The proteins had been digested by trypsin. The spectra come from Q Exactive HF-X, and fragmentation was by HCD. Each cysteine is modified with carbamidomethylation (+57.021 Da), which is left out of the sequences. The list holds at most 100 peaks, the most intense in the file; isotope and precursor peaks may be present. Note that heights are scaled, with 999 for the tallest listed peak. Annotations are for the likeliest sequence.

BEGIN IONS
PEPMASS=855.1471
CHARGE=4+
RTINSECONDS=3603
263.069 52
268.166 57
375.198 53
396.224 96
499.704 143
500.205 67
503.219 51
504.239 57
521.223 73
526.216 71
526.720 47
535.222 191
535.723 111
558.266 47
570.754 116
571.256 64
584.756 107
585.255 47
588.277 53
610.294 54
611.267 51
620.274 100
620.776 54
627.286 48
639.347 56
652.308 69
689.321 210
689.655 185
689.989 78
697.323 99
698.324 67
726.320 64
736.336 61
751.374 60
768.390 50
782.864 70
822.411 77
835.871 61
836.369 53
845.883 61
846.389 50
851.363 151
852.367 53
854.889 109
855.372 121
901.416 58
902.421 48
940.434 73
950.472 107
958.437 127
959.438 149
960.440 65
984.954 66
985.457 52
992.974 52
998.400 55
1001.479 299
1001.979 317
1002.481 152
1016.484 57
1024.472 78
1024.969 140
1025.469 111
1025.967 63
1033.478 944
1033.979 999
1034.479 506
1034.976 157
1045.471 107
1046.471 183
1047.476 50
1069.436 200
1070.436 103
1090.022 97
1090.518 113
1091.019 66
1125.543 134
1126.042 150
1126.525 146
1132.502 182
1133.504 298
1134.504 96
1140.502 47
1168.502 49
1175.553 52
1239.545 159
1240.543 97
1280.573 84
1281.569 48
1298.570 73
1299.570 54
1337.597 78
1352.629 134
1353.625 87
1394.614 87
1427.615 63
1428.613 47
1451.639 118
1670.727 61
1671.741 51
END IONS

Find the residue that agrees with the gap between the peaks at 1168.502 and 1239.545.
Taking the difference yields 71.043, in agreement with alanine (A), residue mass 71.037.

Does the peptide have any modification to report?
Modified: yes (oxidation on M10 and oxidation on M27).

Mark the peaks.
y3 +NNK (375.198), y4 +E (504.239), y9 (1126.525), y11 +GD (1298.570), y12 +E (1427.615), y15 +SGV (1670.727), y15++ (835.871), y18++ +GLQ (984.954), y19++ +P (1033.478), y19+++ (689.321), y20++ +L (1090.022), y21++ +A (1125.543), b8 (736.336), b9 +D (851.363), b10 +M[Oxidation] (998.400), b10++ (499.704), b11 +A (1069.436), b11++ (535.222), b12 +V (1168.502), b12++ (584.756), b13 +A (1239.545), b13++ (620.274), b14 +L (1352.629), y19-CH4SO++ (1001.479), y19-H2O++ (1024.472), y19-NH3++ (1024.969), b11-H2O++ (526.216), b13-H2O++ (611.267), int. DM[Oxidation] (263.069), int. LPG (268.166), int. PGLQ (396.224), b10++ iso1 (500.205), b11-H2O++ iso1 (526.720), b11++ iso1 (535.723), b12++ iso1 (585.255), b13++ iso1 (620.776), y19+++ iso1 (689.655), y19+++ iso2 (689.989), y15++ iso1 (836.369), b9 iso1 (852.367), y18++ iso1 (985.457), y19-CH4SO++ iso1 (1001.979), y19-CH4SO++ iso2 (1002.481), y19-NH3++ iso1 (1025.469), y19-NH3++ iso2 (1025.967), y19++ iso1 (1033.979), y19++ iso2 (1034.479), y19++ iso3 (1034.976), b11 iso1 (1070.436), y20++ iso1 (1090.518), y20++ iso2 (1091.019), y21++ iso1 (1126.042), b13 iso1 (1240.543), y11 iso1 (1299.570), b14 iso1 (1353.625), y12 iso1 (1428.613), y15 iso1 (1671.741)

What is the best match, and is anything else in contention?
{"GRGGSTGYDM[Oxidation]AVALPGLQSGVEGDAEM[Oxidation]FKENNK": 0.99}

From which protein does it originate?
Manganese stabilising protein (PsbO, D8LG03), residues 237 to 269.